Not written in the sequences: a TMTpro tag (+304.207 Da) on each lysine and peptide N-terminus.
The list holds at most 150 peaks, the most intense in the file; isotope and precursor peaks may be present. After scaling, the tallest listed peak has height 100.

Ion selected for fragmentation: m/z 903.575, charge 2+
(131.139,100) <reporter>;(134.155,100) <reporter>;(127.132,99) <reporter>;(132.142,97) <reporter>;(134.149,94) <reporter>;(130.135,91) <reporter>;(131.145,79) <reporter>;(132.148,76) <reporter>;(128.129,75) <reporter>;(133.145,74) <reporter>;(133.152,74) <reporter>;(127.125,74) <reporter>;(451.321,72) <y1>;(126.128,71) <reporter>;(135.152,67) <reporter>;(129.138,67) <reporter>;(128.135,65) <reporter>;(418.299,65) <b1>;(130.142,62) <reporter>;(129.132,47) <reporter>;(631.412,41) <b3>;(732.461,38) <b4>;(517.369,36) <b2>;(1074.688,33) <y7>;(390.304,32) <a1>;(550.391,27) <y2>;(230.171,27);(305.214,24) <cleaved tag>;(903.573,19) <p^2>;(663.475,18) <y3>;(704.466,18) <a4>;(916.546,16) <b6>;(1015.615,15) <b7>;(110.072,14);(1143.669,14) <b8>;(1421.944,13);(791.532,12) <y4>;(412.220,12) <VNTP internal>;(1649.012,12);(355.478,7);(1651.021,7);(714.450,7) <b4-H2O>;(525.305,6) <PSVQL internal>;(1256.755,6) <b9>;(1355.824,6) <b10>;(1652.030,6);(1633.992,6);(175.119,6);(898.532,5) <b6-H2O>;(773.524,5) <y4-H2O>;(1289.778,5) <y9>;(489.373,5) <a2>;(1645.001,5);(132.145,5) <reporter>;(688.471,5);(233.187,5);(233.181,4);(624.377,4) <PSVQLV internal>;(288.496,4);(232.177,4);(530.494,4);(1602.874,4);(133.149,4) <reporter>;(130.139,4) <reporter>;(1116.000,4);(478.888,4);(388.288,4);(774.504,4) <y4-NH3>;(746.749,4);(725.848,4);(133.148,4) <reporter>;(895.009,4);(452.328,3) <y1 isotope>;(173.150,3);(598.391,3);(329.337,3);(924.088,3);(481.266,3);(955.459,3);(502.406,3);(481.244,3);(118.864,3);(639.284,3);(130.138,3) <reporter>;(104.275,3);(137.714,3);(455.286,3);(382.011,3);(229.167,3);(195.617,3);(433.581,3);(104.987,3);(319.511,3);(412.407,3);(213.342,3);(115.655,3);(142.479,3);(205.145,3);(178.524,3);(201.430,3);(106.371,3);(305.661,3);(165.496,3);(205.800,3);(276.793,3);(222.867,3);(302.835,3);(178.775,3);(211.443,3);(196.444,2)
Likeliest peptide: LVNTPSVQLVK (very high, 99%)
Calculated mass: 1805.1272 Da
Protein: [Pyruvate dehydrogenase (acetyl-transferring)] kinase isozyme 4, mitochondrial (Pdk4, O70571)
Location: 79-89
Order not shown by the fragments: P5-S6

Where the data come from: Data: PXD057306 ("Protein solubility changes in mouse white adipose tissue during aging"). Origin (species): Mus musculus. The study examines how protein solubility (the insoluble proteome) changes in mouse white adipose tissue with aging. Soluble and insoluble tissue fractions were labeled with 18-plex TMT, pooled into one mix, and analyzed as a series of basic pH reverse phase fractions. Sample details: run type: fraction series; material: white adipose tissue; fraction: basic pH reverse phase fraction 40. Protein cleavage by trypsin. Instrument: Q Exactive HF; fragmentation: HCD.